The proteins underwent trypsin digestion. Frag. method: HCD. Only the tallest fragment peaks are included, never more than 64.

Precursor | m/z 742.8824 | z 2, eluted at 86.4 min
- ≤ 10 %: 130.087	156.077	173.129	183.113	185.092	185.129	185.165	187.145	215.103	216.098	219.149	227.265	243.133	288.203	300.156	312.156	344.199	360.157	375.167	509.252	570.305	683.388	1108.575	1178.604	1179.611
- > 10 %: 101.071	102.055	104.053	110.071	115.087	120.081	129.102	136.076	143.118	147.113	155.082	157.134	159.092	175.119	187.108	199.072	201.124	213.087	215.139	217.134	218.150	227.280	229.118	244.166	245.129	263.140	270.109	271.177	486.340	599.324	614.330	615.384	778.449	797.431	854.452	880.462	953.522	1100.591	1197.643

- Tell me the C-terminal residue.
  Arginine (R).

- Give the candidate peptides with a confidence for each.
  ATDPFVGNLTFFR (prob. 99%)

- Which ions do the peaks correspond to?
  120.081 F immonium
155.082 b2-H2O
175.119 y1
270.109 b3-H2O
344.199 internal PFV
360.157 internal DPF
570.305 y4
599.324 y10 2+
683.388 y5
797.431 y6
854.452 y7
953.522 y8
1100.591 y9
1197.643 y10